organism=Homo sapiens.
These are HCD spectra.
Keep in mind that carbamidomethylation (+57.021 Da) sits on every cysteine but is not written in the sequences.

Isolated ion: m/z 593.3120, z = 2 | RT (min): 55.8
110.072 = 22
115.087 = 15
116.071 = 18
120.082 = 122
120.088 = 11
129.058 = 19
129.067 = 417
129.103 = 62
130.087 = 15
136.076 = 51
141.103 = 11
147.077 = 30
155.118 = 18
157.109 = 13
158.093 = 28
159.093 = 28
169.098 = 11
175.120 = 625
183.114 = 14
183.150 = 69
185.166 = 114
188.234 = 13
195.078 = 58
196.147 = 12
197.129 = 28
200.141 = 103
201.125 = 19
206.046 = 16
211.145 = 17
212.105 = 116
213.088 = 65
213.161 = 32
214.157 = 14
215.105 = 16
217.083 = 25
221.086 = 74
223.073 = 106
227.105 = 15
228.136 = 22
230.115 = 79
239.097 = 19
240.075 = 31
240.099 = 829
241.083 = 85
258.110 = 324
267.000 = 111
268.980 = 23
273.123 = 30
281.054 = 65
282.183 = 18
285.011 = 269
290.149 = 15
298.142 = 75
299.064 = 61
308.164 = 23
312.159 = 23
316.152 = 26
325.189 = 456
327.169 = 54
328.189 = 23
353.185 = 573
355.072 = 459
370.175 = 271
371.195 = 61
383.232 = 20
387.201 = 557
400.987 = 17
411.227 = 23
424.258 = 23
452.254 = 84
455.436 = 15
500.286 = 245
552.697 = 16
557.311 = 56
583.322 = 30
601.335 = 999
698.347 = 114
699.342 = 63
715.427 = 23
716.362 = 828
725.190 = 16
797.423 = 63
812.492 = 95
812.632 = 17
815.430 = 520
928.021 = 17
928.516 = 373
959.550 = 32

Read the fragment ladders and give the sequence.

The precursor at m/z 593.3120, charge 2+, has a neutral mass of 1184.609 Da.

y fragments, read from the C-terminus, starting with one water and one proton (19.018):
y1 175.120: +156.102 = R
y2 290.149: +115.029 = D
y3 387.201: +97.052 = P
y4 500.286: +113.085 = L/I
y5 601.335: +101.049 = T
y6 716.362: +115.027 = D
y7 815.430: +99.068 = V
y8 928.516: +113.086 = L/I
From the last y ion to the whole peptide (MH+): 257.10 = maybe A + W, or C(+57.02) + P, or E + Q; order not shown

b ions, from the N-terminus, starting at a proton (1.007):
b2 258.110: +257.103 = maybe A + W, or C(+57.02) + P, or E + Q; order not shown
b3 371.195: +113.085 = L/I

Partial sequence: [257.103 Da]LVDTLPDR. L = Leu or Ile.

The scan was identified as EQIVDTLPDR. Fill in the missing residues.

- EQ: calculated 257.101, observed 257.103
Total: 1184.604 Da calculated, 1184.609 Da from the precursor.

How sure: 99%
Fragment assignments:
- 157.109: y1-H2O
- 158.093: y1-NH3
- 175.120: y1
- 183.150: int LP-CO
- 185.166: int IV-CO
- 211.145: int LP
- 213.088: int PD
- 213.161: int IV
- 215.105: int VD
- 217.083: int DT
- 230.115: a2
- 240.099: b2-H2O
- 241.083: b2-NH3
- 258.110: b2
- 273.123: y2-NH3
- 290.149: y2
- 298.142: int VDT-H2O
- 316.152: int VDT
- 328.189: int IVD
- 353.185: b3-H2O
- 370.175: y3-NH3
- 371.195: b3
- 387.201: y3
- 452.254: b4-H2O
- 500.286: y4
- 583.322: y5-H2O
- 601.335: y5
- 698.347: y6-H2O
- 699.342: y6-NH3
- 716.362: y6
- 797.423: y7-H2O
- 815.430: y7
- 928.516: y8